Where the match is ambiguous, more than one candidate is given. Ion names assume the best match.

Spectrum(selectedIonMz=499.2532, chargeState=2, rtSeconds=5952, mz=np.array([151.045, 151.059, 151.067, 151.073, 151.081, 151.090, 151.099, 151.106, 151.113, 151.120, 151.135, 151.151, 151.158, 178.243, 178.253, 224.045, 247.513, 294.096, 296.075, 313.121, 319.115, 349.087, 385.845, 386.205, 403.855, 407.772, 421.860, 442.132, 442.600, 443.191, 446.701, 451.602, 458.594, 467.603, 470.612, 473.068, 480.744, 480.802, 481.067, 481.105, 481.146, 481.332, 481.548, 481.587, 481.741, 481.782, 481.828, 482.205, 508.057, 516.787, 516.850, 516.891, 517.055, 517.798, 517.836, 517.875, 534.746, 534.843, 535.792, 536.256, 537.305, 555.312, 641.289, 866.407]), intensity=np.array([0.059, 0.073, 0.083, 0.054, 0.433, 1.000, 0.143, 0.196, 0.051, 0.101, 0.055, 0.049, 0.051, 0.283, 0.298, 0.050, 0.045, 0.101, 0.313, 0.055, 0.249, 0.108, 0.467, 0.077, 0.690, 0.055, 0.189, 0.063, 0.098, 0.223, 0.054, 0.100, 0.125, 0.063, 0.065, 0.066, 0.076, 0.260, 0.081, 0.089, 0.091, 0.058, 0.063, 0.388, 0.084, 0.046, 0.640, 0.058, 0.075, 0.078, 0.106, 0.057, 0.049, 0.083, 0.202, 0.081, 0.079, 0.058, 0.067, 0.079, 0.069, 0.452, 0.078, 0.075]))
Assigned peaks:
y5	555.312
b4	443.191
b6	641.289
b8	866.407
y5-H2O	537.305
Proposed sequence: (-17.03)-QPSFPTPQL 0.90
PTMs: cyclisation to pyroglutamate on the N-terminus
Elemental formula: C47H68N10O14
Intensity explained: 9%
Bonds covered: 3 of 8
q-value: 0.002
From protein: Bromo adjacent homology domain-containing 1 protein (BAHD1, Q8TBE0)
Protein positions: 344-352
Precursor neutral mass: 996.492 Da
Residues whose order the peaks leave open: Q1-F4, P5-T6, P7-Q8

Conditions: Organism: Homo sapiens. HLA class I immunoaffinity purification with pan-HLA antibody W6/32 from CD34-enriched progenitor cells; peptides separated on 25 cm PepMap nano-LC column, 90 min gradient, Orbitrap Fusion Lumos, data-dependent top-speed CID, m/z 400–650. Recorded for this sample: material: CD34-enriched hematopoietic progenitor cells from mobilized blood; clinical group: benign (no hematological malignancy); extract: HLA class I peptides (W6/32 immunoaffinity); method: nano-LC-MS/MS, Orbitrap Fusion Lumos, CID, positive. Digestion enzyme: none used. Fragmentation mode: CID.